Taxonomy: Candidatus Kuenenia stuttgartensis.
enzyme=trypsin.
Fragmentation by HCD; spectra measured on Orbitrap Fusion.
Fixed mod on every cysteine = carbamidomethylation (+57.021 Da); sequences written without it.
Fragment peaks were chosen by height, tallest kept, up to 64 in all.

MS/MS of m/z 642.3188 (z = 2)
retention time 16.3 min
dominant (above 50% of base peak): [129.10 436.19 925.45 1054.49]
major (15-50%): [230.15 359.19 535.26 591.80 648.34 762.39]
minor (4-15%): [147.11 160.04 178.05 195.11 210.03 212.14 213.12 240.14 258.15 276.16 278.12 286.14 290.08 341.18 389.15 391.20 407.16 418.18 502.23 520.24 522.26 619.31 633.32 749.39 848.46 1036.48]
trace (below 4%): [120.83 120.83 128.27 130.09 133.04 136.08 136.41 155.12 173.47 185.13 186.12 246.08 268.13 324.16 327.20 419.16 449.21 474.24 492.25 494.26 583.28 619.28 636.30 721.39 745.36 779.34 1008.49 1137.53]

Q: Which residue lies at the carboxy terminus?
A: Lysine [K].

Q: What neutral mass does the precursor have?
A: In daltons, 1282.623, from (m/z − 1.00728) × 2.

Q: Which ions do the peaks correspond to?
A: 147.11 = y1+ +K; 276.16 = y2+ +E; 436.19 = y3+ +C; 535.26 = y4+ +V; 648.34 = y5+ +I; 762.39 = y6+ +N; 925.45 = y7+ +Y; 1054.49 = y8+ +E; 591.80 = y9++ +K; 230.15 = b2+ +TK; 359.19 = b3+ +E; 522.26 = b4+ +Y; 636.30 = b5+ +N; 749.39 = b6+ +I; 848.46 = b7+ +V; 1008.49 = b8+ +C; 1137.53 = b9+ +E; 129.10 = y1-H2O+; 130.09 = y1-NH3+; 258.15 = y2-H2O+; 418.18 = y3-H2O+; 419.16 = y3-NH3+; 745.36 = y6-NH3+; 1036.48 = y8-H2O+; 583.28 = y9-NH3++; 212.14 = b2-H2O+; 213.12 = b2-NH3+; 341.18 = b3-H2O+; 619.28 = b5-NH3+; 494.26 = a4+; 721.39 = a6+; 633.32 = p-H2O++; 278.12 = YN internal; 290.08 = CE internal; 327.20 = NIV internal; 389.15 = VCE internal; 391.20 = YNI internal; 407.16 = EYN internal; 502.23 = IVCE internal; 520.24 = EYNI internal; 133.04 = immonium C(cam); 136.08 = immonium Y

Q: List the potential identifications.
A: TKEYNIVCEK
Probability correct: 99%